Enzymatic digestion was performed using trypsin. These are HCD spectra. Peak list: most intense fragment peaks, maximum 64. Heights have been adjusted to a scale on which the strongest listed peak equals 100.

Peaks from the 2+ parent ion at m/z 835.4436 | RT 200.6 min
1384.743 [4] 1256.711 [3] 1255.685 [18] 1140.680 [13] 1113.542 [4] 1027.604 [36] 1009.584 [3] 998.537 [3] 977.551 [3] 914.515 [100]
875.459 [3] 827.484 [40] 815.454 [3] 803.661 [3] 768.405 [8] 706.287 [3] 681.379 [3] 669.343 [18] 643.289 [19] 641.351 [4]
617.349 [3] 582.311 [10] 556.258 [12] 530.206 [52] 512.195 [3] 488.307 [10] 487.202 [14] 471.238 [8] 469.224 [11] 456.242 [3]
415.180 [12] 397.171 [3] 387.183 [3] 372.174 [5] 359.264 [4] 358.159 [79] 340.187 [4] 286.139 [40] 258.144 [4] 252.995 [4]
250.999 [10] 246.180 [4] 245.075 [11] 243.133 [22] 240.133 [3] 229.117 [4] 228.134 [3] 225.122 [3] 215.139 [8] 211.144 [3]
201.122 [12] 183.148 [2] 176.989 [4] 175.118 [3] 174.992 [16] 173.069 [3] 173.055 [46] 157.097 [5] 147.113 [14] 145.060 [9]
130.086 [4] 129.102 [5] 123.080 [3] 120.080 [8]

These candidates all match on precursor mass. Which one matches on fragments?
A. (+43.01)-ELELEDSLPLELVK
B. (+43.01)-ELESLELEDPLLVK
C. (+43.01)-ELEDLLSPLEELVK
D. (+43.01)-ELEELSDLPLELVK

Final answer: C, (+43.01)-ELEDLLSPLEELVK. Matched b and y fragment ions: 8 for A, 7 for B, 15 for C and 8 for D.

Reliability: confident, 99%
Peaks accounted for: 914.515 (y8); 358.159 (int. LED); 530.206 (b4); 173.055 (b1); 827.484 (y7); 286.139 (b2); 1027.604 (y9); 243.133 (int. LE); 643.289 (b5); 147.113 (y1); 1140.680 (y10); 201.122 (int. LS); 415.180 (b3); 469.224 (int. PLEE); 245.075 (int. ED); 488.307 (y4); 582.311 (int. PLEEL); 145.060 (a1); 215.139 (int. LE-CO); 129.102 (y1-H2O); 372.174 (int. LEE); 359.264 (y3); 340.187 (int. PLE); 229.117 (int. DL); 1384.743 (y12); 130.086 (y1-NH3); 258.144 (a2); 246.180 (y2); 681.379 (int. PLEELV); 211.144 (int. PL); 397.171 (b3-H2O); 1009.584 (y9-H2O); 617.349 (y5); 512.195 (b4-H2O); 225.122 (int. LE-H2O); 387.183 (a3); 183.148 (int. PL-CO)